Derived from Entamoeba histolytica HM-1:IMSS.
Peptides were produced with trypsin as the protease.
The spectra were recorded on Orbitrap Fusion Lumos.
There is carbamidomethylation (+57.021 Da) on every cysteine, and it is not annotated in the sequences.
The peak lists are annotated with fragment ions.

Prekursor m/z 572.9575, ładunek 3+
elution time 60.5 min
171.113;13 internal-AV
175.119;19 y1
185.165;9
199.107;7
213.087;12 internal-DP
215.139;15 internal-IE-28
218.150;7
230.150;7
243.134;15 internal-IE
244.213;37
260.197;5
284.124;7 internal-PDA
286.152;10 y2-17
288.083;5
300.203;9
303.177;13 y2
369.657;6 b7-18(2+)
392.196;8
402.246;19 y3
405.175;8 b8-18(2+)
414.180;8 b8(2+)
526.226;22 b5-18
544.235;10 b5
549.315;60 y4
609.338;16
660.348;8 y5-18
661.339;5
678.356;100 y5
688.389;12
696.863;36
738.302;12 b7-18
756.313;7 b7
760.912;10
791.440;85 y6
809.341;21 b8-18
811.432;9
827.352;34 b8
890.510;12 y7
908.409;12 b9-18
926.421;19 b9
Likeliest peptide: EGKNDPDAVIEFVQR
Confidence in the match: 0.99
Runners-up: n/a
Modifications: none | Chemical formula: C74H117N21O26 | Calculated monoisotopic mass: 1715.8479 Da | Mass error: +1.6 ppm | Bond coverage: 9 of 14 | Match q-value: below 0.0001 | Neutral mass: 1715.851 Da | Stretches of unproven order: E1-D5, P6-D7